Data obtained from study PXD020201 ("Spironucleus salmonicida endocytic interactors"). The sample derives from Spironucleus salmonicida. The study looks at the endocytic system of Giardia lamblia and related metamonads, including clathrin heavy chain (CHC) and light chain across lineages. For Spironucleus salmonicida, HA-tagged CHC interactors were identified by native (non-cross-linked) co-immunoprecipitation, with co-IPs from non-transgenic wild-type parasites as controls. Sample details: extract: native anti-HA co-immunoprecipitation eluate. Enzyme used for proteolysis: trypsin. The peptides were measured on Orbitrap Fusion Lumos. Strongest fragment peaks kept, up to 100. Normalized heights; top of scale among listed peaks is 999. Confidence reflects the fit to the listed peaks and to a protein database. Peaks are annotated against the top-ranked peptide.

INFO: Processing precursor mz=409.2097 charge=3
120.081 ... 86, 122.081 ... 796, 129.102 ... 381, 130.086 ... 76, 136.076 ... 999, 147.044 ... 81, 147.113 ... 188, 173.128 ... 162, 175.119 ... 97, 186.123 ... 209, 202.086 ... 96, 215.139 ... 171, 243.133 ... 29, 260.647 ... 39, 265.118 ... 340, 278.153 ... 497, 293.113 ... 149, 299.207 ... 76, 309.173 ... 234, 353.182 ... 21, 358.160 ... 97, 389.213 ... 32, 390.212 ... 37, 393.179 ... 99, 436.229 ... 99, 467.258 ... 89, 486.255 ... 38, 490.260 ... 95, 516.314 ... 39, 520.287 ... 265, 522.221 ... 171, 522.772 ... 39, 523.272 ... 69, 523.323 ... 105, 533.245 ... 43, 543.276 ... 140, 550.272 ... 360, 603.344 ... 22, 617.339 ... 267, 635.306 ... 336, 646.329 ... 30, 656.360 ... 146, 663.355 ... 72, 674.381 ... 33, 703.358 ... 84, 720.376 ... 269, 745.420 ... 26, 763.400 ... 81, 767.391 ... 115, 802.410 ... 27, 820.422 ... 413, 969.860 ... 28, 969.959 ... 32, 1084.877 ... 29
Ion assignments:
147.113 y1 +K
278.153 y2 +M
393.179 y3 +D
522.221 y4 +E
635.306 y5 +I
763.400 y6 +K
820.422 y7 +G
467.258 y8++ +I
293.113 b2 +YE
129.102 y1-H2O
130.086 y1-NH3
802.410 y7-H2O
522.772 y9-H2O++
265.118 a2
186.123 internal-GK
215.139 internal-EI-CO
243.133 internal-EI
299.207 internal-IGK
358.160 internal-IED
486.255 internal-KIED
136.076 imm(Y)
Plausible peptides:
1. YEIGKIEDMK (very strong, 99%)
Modifications: none; Formula: C54H88N12O18S; Monoisotopic mass: 1224.6060 Da; Bond coverage: 8 of 9; Source protein: MORN repeat-containing protein (SS50377_17979, V6LDT1); Protein positions: 267-276